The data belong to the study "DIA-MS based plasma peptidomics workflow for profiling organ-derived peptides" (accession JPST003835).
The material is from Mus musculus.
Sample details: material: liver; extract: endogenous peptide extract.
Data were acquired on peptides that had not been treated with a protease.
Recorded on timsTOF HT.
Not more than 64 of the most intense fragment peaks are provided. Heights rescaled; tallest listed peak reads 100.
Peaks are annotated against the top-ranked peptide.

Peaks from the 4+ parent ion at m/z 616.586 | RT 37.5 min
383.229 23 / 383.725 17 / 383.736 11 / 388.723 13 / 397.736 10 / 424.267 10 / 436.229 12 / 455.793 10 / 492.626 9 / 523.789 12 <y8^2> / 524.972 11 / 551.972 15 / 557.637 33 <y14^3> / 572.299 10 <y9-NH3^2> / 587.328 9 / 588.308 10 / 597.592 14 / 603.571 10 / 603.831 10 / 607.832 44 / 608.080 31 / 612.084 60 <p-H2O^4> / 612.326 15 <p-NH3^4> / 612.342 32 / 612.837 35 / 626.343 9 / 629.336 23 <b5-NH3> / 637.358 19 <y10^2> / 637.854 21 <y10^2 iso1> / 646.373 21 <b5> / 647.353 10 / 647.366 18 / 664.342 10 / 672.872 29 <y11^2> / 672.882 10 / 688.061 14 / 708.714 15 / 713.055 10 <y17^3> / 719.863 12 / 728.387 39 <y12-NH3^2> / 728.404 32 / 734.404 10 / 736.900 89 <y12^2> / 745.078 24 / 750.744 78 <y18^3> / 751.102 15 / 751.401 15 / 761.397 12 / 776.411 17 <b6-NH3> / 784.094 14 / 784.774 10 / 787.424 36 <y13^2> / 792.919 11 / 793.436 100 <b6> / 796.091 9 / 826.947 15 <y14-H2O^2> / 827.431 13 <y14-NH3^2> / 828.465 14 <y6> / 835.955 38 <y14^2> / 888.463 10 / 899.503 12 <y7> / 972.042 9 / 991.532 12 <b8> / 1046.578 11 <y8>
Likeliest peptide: NVIRYFPTQALNFAFKDKYK
Probability: 99%
Mods: none
Chemical formula: C118H175N29O29
Calculated monoisotopic mass: 2462.3111 Da
Precursor neutral mass: 2462.315 Da